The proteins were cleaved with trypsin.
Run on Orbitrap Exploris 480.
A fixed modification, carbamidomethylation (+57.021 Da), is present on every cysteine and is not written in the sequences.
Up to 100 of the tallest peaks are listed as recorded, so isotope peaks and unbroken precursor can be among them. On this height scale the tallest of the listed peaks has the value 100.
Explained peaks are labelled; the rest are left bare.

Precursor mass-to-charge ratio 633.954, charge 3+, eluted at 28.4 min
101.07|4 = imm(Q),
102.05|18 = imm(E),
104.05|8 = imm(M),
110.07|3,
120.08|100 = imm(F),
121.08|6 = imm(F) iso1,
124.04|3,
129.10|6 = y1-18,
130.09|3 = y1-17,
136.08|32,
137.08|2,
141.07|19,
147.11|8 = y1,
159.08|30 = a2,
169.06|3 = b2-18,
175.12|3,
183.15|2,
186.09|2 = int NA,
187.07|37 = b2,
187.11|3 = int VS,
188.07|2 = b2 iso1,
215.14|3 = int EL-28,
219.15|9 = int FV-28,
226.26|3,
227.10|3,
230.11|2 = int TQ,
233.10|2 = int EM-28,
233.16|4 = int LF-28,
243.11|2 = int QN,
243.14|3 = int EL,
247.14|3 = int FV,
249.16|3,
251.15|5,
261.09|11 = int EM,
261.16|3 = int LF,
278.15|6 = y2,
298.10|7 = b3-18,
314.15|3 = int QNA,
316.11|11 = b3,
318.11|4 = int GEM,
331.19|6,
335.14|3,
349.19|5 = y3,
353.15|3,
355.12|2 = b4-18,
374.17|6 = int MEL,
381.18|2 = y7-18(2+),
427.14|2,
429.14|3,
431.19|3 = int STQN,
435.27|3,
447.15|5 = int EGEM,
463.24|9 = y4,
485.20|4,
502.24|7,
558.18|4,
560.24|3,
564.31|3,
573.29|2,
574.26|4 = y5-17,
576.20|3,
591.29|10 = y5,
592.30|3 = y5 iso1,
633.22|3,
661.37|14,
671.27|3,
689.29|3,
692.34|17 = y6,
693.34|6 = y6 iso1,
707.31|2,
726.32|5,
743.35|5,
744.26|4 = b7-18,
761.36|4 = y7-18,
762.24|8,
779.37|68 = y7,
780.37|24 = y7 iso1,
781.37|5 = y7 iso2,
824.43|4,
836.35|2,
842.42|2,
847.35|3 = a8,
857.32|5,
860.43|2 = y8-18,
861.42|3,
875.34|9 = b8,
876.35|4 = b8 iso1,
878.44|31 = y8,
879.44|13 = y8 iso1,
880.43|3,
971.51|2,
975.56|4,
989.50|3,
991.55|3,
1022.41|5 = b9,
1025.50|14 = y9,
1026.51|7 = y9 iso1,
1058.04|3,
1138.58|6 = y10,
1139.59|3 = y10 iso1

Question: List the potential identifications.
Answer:
#1 GEEGEMELFVSTQNAMK (high)

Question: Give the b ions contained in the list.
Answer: b2, b3, b8 and b9.

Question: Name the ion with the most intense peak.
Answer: m/z 120.08 is identified as imm(F), representing the immonium ion of phenylalanine.

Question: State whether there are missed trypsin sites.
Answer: No missed cleavages.

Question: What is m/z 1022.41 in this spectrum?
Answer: It is b9 at m/z 1022.41: the first 9 residues (GEEGEMELF), charge 1+.